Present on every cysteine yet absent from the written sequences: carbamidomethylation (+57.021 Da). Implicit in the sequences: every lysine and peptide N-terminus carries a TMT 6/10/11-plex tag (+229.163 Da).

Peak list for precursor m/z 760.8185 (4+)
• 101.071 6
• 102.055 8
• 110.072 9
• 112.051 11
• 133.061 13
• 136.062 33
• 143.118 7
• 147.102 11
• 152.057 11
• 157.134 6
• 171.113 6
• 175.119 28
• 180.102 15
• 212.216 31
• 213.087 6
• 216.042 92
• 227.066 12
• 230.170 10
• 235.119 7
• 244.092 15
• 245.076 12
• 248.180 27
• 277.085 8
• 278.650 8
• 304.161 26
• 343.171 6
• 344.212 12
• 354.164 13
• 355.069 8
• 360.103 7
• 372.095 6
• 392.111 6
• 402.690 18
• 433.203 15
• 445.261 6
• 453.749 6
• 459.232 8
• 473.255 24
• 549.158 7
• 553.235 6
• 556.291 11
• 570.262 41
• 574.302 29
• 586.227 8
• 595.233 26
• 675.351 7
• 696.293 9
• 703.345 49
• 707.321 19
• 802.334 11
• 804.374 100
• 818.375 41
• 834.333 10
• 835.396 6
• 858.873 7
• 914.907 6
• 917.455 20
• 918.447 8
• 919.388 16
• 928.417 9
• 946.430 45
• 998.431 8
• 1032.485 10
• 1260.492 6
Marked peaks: 175.119 = y1 +R | 304.161 = y2 +E | 433.203 = y3 +E | 570.262 = y4 +H | 707.321 = y5 +H | 354.164 = y5 2+ | 804.374 = y6 +P | 402.690 = y6 2+ | 917.455 = y7 +L | 459.232 = y7 2+ | 1032.485 = y8 +D | 696.293 = y11 2+ +DED | 834.333 = y13 2+ +M[Oxidation]E | 344.212 = b1 +N | 473.255 = b2 +E | 574.302 = b3 +T | 703.345 = b4 +E | 818.375 = b5 +D | 946.430 = b6 +Q | 1260.492 = b8 +Y[Phospho]A | 553.235 = y4-NH3 | 802.334 = y13-CH4SO 2+ | 556.291 = b3-H2O | 928.417 = b6-H2O | 445.261 = a2 | 675.351 = a4 | 227.066 = internal ED-H2O | 235.119 = internal PH | 244.092 = internal DQ | 245.076 = internal ED | 277.085 = internal M[Oxidation]E | 360.103 = internal DED | 372.095 = internal QY[Phospho] | 392.111 = internal M[Oxidation]ED | 101.071 = Imm-Q | 102.055 = Imm-E | 110.072 = Imm-H | 216.042 = Imm-Y(ph) | 230.170 = whole tag
Candidates:
1) NETEDQY[Phospho]ALM[Oxidation]EDEDDLPHHEER [confident, 99%]
Elemental formula: C119[13C]4H184N32[15N]O53PS | Calculated mass: 3039.2280 Da | Precursor mass error: +5.5 ppm | Share of listed intensity explained: 72% | Cleavages seen: 17 of 21 | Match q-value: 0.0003 | Protein match: Phosphatidylinositol 3-kinase regulatory subunit beta (PIK3R2, O00459) | Protein positions: 599-620 | Protein's organism: Homo sapiens | Measured neutral mass: 3039.245 Da | Order not shown by the fragments: Y7-A8, M10-E11, D12-D14

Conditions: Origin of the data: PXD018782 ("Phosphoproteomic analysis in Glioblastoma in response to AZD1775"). This one is from Homo sapiens. Experimental condition: strain: patient-derived xenograft line GBM84; material: glioblastoma xenograft tumour tissue; health: glioblastoma; method: TMT6plex labelling. Enzymatic digestion was performed using trypsin. The experiment used HCD for fragmentation.